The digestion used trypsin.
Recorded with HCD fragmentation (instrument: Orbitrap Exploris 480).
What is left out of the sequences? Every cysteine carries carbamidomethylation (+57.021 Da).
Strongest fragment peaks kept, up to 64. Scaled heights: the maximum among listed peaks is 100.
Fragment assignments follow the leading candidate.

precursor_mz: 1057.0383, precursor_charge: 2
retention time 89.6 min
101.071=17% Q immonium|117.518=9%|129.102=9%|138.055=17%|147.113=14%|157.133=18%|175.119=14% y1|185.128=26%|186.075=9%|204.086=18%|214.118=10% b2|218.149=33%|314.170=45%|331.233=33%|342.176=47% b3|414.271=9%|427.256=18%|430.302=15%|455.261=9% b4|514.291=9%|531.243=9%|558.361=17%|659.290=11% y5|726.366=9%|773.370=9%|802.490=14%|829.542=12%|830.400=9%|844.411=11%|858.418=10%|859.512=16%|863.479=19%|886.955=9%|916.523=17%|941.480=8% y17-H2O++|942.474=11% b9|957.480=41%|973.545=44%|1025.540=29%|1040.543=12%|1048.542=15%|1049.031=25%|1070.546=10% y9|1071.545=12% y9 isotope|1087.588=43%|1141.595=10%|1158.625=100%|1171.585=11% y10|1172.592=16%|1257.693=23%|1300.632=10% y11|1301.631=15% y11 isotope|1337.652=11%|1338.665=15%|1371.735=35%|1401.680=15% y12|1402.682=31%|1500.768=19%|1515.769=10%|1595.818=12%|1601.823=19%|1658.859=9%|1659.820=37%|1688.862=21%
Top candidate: VNQIGSLTETLNAIEM[Oxidation]AHR
Reliability: 99%
Alternatives: nothing close
Calculated mass: 2112.0634 Da
Share of listed intensity explained: 16%
Cleavages seen: 9 of 18
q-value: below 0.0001
Precursor neutral mass: 2112.062 Da
Order not fixed by the main ion series: V1-N2, G5-L7, L11-I14, E15-H18